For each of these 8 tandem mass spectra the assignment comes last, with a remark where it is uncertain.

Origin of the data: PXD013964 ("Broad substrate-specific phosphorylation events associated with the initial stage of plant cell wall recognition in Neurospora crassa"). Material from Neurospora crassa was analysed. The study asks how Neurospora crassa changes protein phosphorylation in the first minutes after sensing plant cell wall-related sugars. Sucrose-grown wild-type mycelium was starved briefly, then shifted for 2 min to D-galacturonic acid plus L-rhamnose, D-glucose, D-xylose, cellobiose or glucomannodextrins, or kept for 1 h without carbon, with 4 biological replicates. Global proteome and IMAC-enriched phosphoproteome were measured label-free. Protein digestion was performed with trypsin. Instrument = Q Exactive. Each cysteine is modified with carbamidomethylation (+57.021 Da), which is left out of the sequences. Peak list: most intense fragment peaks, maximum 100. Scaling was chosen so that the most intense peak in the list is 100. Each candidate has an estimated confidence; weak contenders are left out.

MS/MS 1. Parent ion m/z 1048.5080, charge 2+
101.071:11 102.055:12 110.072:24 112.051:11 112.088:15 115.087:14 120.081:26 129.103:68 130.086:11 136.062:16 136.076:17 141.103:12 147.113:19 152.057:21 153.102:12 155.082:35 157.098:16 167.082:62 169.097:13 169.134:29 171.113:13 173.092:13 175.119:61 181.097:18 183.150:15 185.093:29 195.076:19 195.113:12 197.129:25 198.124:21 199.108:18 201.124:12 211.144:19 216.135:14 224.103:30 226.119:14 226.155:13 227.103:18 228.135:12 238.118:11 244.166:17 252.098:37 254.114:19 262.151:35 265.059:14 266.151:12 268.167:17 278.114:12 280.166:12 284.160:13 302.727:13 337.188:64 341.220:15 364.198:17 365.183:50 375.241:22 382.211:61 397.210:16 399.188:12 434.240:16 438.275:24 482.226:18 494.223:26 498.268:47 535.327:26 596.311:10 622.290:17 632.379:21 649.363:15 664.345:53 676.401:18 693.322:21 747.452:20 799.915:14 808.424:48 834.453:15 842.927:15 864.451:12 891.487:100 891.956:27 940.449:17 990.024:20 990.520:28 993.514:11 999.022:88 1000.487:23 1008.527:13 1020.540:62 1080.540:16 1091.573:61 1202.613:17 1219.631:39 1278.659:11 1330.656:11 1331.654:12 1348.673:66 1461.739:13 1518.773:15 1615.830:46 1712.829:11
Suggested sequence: VQPPLDDKPDPES(ph)GLRPR, 0.40
Fragment ions: 101.071: Imm-Q; 102.055: Imm-E; 112.088: Imm-R-NH3; 175.119: y1; 228.135: b2; 535.327: b5; 990.520: b9; 1008.527: y9-H3PO4; 1202.613: b11; 1331.654: b12

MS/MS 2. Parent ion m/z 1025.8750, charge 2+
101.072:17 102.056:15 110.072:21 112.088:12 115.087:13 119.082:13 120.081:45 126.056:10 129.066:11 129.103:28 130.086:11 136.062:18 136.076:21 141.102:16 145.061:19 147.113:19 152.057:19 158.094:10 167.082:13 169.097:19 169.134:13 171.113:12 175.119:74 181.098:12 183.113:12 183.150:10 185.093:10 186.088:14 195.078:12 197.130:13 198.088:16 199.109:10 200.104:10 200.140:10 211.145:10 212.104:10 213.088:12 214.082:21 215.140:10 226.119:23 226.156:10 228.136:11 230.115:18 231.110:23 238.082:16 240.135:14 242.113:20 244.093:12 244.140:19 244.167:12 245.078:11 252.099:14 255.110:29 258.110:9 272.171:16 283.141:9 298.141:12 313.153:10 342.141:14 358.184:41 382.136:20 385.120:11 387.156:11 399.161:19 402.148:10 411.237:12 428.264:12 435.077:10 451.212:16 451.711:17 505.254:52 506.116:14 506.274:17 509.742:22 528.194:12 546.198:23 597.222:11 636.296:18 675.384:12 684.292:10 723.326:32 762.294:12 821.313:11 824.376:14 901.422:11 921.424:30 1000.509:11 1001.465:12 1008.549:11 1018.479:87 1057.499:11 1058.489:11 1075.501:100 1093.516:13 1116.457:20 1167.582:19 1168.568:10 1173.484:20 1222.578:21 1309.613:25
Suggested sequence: SGS(ph)QGM(ox)SFGPPTSMFNS(ph)R, 0.90; S(ph)GSQGM(ox)SFGPPTSMFNS(ph)R, 0.05
The fragments leave the site open.
Fragment ions (first sequence): 101.072: Imm-Q; 112.088: Imm-R-NH3; 120.081: Imm-F; 145.061: b2; 158.094: y1-NH3; 171.113: int. PT-CO; 175.119: y1; 181.098: int. PT-H2O; 186.088: int. QG; 199.109: int. PT; 214.082: b3-H3PO4; 244.140: y2-H3PO4; 342.141: b4-H3PO4; 358.184: y3-H3PO4; 399.161: b5-H3PO4; 505.254: y4-H3PO4; 509.742: y9-H3PO4 2+; 546.198: b6-H3PO4; 636.296: y5-H3PO4; 723.326: y6-H3PO4; 821.313: y6; 824.376: y7-H3PO4; 921.424: y8-H3PO4; 1018.479: y9-H3PO4; 1075.501: y10-H3PO4; 1116.457: y9; 1173.484: y10; 1222.578: y11-H3PO4; 1309.613: y12-H3PO4

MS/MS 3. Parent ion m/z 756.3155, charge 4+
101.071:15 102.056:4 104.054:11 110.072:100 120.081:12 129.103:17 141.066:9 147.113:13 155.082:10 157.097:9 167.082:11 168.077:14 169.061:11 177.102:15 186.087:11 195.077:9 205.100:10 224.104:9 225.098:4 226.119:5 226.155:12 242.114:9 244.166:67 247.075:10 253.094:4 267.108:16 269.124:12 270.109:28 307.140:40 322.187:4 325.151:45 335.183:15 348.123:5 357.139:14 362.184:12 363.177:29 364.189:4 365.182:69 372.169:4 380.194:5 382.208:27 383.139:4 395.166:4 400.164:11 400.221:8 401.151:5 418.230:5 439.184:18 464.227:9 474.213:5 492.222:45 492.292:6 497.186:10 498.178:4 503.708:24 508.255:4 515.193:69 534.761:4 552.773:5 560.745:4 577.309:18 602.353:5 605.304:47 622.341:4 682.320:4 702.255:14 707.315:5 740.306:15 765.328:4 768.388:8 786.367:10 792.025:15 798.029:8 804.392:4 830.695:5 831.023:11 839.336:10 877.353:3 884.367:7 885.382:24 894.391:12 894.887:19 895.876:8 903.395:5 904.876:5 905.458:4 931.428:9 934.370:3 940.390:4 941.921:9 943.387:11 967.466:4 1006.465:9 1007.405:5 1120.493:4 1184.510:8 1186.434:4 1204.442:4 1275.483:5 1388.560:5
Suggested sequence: QGTMDPGAHELPGS(ph)DTEDHYSDAISSPK, 0.45; QGTMDPGAHELPGSDT(ph)EDHYSDAISSPK, 0.20; QGTMDPGAHELPGSDTEDHYS(ph)DAISSPK, 0.10; QGT(ph)MDPGAHELPGSDTEDHYSDAISSPK, 0.05
The fragments leave the site open.
Fragment ions (first sequence): 101.071: a1; 102.056: Imm-E; 104.054: Imm-M; 110.072: Imm-H; 129.103: y1-H2O; 147.113: y1; 157.097: y3-H2O 2+; 168.077: b2-H2O; 169.061: b2-NH3; 186.087: b2; 226.119: int. PGA; 226.155: y2-H2O; 244.166: y2; 269.124: b3-H2O; 270.109: b3-NH3; 348.123: int. TMD; 362.184: int. HEL-H2O; 363.177: int. PGAH; 380.194: int. HEL; 395.166: int. GAHE; 400.164: b4-H2O; 400.221: y4-H2O; 401.151: b4-NH3; 418.230: y4; 439.184: b9-H2O 2+; 492.222: int. PGAHE; 503.708: b10-H2O 2+; 515.193: b5-H2O; 552.773: y10 2+; 560.745: b11-NH3 2+; 602.353: y6; 605.304: int. PGAHEL; 740.306: b8-H2O; 830.695: y23 3+; 831.023: y23 3+ isotope; 877.353: b9-H2O; 894.391: y17-H3PO4 2+; 894.887: y17-H3PO4 2+ isotope; 934.370: y17-H2O 2+; 943.387: y17 2+; 967.466: y9; 1007.405: b10-NH3; 1120.493: b11-NH3

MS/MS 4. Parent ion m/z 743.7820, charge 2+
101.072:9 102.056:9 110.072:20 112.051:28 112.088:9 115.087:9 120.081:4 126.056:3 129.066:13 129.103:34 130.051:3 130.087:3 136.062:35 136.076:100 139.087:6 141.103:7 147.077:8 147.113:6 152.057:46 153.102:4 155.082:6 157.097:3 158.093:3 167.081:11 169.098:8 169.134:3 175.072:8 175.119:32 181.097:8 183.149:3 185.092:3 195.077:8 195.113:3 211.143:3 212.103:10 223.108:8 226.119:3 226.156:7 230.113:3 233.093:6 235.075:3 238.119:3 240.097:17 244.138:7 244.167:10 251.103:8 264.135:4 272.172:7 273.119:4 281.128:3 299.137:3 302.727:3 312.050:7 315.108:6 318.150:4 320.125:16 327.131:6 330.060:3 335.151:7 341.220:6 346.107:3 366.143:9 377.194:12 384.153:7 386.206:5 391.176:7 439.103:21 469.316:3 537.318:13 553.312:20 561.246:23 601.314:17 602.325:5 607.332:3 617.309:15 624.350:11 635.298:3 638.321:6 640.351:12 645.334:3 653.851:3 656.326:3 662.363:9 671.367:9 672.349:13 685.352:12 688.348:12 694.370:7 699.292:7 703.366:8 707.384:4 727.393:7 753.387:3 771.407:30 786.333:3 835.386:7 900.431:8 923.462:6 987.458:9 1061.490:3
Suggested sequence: SSYSEM(ox)SPLM(ox)S(ph)R, 0.99
Fragment ions: 102.056: Imm-E; 112.088: Imm-R-NH3; 136.076: Imm-Y; 147.077: a2; 158.093: y1-NH3; 175.072: b2; 175.119: y1; 244.138: y2-H3PO4; 320.125: b3-H2O; 391.176: y3-H3PO4; 601.314: y5-H3PO4; 688.348: y6-H3PO4; 699.292: y5; 786.333: y6; 835.386: y7-H3PO4

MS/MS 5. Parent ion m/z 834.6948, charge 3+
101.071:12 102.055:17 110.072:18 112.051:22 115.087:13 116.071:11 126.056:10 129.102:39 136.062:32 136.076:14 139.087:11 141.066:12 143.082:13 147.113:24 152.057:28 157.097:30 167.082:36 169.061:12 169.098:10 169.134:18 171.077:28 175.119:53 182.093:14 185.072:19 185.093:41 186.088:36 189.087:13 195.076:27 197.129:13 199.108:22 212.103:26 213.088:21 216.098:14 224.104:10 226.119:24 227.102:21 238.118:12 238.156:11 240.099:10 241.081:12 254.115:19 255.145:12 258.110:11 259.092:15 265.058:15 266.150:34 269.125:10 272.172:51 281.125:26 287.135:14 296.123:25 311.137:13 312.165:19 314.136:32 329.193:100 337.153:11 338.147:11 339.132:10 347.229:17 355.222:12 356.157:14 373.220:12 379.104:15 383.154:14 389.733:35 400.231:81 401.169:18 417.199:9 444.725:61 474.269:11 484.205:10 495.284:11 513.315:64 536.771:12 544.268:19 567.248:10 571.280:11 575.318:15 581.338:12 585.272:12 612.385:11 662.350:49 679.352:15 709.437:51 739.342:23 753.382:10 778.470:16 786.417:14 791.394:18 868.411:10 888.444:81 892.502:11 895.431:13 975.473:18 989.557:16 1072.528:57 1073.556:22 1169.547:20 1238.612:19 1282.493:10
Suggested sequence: ANTSLDMASSTSPS(ph)PSPESTTTPR, 0.85; ANTSLDMASSTS(ph)PSPSPESTTTPR, 0.05
The fragments leave the site open.
Fragment ions (first sequence): 102.055: Imm-E; 169.061: b2-NH3; 175.119: y1; 186.088: b2; 255.145: y2-NH3; 269.125: b3-H2O; 272.172: y2; 287.135: b3; 296.123: int. SPE-H2O; 314.136: int. SPE; 356.157: b4-H2O; 373.220: y3; 401.169: int. SPES; 417.199: int. TSLD; 444.725: y8 2+; 474.269: y4; 536.771: y10 2+; 571.280: y11-H3PO4 2+; 575.318: y5; 662.350: y6; 791.394: y7; 888.444: y8; 975.473: y9; 1072.528: y10; 1238.612: y12-H3PO4

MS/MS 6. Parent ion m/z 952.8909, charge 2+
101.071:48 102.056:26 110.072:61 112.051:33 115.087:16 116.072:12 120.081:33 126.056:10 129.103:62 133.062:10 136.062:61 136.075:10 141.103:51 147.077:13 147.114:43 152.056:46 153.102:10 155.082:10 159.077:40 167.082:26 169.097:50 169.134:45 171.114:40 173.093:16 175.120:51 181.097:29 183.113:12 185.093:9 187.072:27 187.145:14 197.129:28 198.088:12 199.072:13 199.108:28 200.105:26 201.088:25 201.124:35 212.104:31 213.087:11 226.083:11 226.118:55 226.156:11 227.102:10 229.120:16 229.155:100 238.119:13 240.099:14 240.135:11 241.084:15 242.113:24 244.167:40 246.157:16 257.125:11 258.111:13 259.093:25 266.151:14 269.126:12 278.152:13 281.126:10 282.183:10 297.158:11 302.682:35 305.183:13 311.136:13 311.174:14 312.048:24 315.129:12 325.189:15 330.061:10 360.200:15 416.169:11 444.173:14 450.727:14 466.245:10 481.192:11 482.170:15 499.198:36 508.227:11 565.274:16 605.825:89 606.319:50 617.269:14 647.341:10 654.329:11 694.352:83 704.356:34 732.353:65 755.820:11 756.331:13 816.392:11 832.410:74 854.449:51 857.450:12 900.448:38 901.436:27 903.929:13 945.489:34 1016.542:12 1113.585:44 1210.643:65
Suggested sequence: S(ph)MTNT(ph)PPALGAGGMVNAR, 0.65; SMT(ph)NT(ph)PPALGAGGMVNAR, 0.20; S(ph)MT(ph)NTPPALGAGGMVNAR, 0.10
The fragments leave the site open.
Fragment ions (first sequence): 175.120: y1; 246.157: y2; 360.200: y3; 416.169: b4-H3PO4; 605.825: y13 2+; 647.341: y6; 704.356: y7; 832.410: y9; 945.489: y10; 1016.542: y11; 1113.585: y12; 1210.643: y13

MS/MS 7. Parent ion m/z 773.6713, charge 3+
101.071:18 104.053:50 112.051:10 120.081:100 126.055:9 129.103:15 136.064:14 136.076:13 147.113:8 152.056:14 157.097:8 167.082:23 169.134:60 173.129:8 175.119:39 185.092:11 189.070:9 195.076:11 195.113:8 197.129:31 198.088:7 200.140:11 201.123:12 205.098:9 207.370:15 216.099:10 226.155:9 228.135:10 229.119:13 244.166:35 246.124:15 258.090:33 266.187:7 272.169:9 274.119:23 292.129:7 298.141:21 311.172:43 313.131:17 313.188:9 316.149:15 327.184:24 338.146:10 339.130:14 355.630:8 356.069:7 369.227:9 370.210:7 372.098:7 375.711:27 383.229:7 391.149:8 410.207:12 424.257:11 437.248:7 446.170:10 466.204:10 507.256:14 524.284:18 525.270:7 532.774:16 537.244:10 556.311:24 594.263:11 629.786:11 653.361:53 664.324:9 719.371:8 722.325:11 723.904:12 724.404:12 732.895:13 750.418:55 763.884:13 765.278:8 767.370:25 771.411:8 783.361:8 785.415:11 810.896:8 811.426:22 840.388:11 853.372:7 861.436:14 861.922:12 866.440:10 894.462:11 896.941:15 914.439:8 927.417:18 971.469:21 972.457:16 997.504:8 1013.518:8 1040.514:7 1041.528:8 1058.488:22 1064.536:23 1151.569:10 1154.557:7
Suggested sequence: QSS(ph)AAGQAGMPVNLSGTGLTS(ph)PK, 0.70; QS(ph)SAAGQAGMPVNLSGTGLTS(ph)PK, 0.10
The fragments leave the site open.
Fragment ions (first sequence): 101.071: a1; 104.053: Imm-M; 129.103: y1-H2O; 147.113: y1; 157.097: y3-H3PO4 2+; 198.088: b2-H2O; 216.099: b2; 226.155: y2-H2O; 244.166: y2; 313.188: y3-H3PO4; 783.361: y7; 840.388: y8; 927.417: y9; 1040.514: y10; 1154.557: y11

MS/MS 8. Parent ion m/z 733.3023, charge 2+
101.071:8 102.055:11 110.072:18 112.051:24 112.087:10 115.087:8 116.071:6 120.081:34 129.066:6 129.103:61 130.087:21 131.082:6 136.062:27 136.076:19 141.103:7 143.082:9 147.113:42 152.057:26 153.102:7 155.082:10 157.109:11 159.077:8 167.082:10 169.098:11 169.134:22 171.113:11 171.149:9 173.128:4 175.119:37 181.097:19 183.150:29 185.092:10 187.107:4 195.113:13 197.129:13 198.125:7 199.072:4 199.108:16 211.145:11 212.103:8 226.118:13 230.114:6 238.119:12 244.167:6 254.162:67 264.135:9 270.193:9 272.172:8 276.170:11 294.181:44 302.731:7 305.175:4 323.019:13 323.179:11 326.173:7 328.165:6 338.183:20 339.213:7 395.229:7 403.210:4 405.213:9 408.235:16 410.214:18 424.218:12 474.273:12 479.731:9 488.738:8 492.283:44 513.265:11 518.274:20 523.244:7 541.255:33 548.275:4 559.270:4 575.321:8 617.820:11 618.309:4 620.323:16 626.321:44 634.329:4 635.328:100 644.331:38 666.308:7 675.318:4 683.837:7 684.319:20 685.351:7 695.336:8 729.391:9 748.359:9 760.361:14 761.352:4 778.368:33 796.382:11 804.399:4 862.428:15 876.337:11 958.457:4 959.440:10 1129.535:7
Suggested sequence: RPSS(ph)MPGT(ph)PTFK, 0.60; RPS(ph)SMPGT(ph)PTFK, 0.35
The fragments leave the site open.
Fragment ions (first sequence): 112.087: Imm-R-NH3; 120.081: Imm-F; 129.103: y1-H2O; 130.087: y1-NH3; 147.113: y1; 254.162: b2; 276.170: y2-H2O; 294.181: y2; 323.179: b3-H2O; 395.229: y3; 410.214: b4-H3PO4; 474.273: y4-H2O; 492.283: y4; 541.255: b5-H3PO4; 575.321: y5-H3PO4; 684.319: prec-H3PO4 2+; 695.336: b7-H3PO4; 729.391: y7-H3PO4; 876.337: b8-H3PO4